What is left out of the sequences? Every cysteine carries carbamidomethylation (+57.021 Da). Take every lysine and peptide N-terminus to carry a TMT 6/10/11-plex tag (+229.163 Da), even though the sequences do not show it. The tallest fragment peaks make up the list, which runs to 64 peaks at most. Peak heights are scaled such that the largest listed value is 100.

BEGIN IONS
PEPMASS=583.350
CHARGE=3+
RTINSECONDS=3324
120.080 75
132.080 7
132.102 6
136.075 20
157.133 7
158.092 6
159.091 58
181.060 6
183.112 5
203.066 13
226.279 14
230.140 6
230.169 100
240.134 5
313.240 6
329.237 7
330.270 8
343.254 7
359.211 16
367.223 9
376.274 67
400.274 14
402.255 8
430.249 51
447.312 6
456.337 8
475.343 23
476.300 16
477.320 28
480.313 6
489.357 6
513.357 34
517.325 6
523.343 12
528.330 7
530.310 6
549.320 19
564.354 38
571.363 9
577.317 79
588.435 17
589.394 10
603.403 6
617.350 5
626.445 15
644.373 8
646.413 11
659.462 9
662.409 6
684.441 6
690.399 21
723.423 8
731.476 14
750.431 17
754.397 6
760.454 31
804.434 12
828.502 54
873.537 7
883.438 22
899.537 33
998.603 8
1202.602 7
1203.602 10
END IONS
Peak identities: 230.169 (whole tag) | 376.274 (y1) | 159.091 (immonium W) | 828.502 (b6) | 564.354 (y3) | 513.357 (b3) | 899.537 (b7) | 477.320 (y2) | 750.431 (y4) | 626.445 (b4) | 400.274 (b2) | 998.603 (b8)
Possible sequences: {"GLILSDAVWSTK": "almost certain"}
Modifications: only the fixed ones | Calculated mass: 1747.0286 Da | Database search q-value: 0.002 | Protein match: 1-phosphatidylinositol 3-phosphate 5-kinase (PIKFYVE, Q9Y2I7) | Location: 1195-1206 | Protein's organism: Homo sapiens | Observed mass: 1747.028 Da | Order not fixed by the main ion series: G1-L2, S5-D6

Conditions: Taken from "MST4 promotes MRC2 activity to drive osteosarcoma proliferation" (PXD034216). Sample: Homo sapiens. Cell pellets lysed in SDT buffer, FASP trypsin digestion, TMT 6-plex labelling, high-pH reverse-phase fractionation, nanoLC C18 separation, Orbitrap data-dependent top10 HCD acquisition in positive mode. Experimental condition: strain: SaOS-2; material: osteosarcoma cells; tmt mix: MST4 overexpression and empty vector control, three replicates each. Digestion of the proteins employed trypsin. Run on Orbitrap Fusion, fragmented with HCD.